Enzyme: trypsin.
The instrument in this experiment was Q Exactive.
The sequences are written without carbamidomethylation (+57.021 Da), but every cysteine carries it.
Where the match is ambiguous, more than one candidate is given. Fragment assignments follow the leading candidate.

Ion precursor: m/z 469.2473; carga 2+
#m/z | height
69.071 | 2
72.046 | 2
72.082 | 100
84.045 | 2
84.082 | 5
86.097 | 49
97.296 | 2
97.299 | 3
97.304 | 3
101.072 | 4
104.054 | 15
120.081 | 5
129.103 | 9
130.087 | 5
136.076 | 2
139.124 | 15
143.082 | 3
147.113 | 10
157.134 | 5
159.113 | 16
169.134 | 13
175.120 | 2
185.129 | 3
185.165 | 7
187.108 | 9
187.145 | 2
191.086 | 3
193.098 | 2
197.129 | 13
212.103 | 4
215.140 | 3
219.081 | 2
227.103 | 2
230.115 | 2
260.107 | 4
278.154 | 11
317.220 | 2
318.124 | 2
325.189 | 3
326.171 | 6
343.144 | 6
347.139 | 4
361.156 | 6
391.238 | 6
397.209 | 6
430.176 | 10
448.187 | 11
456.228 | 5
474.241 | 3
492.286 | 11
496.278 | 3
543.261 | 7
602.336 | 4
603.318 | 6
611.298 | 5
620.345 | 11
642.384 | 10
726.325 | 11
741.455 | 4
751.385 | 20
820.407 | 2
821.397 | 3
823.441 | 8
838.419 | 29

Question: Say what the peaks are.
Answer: y1+ +K at 147.113, y2+ +M at 278.154, y3+ +I at 391.238, y4+ +T at 492.286, y5+ +Q at 620.345, y6+ +M at 751.385, y7+ +S at 838.419, b2+ +VS at 187.108, y1-H2O+ at 129.103, y1-NH3+ at 130.087, y5-H2O+ at 602.336, y5-NH3+ at 603.318, y7-H2O+ at 820.407, y7-NH3+ at 821.397, a2+ at 159.113, internal TI-CO at 187.145, internal SM-CO at 191.086, internal TI-H2O at 197.129, internal QT-H2O at 212.103, internal TI at 215.140, internal SM at 219.081, internal QT at 230.115, internal MQ at 260.107, internal MQT-H2O at 343.144, internal SMQ at 347.139, internal MQT at 361.156, internal SMQT at 448.187, internal MQTI at 474.241, V immonium at 72.082, Q-NH3 immonium at 84.045, K-NH3 immonium at 84.082, L/I immonium at 86.097, Q immonium at 101.072, M immonium at 104.054

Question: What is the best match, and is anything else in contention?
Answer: {"VSMQTIMK": "99%"}

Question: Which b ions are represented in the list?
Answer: b2.

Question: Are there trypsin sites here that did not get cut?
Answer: Missed cleavages: none.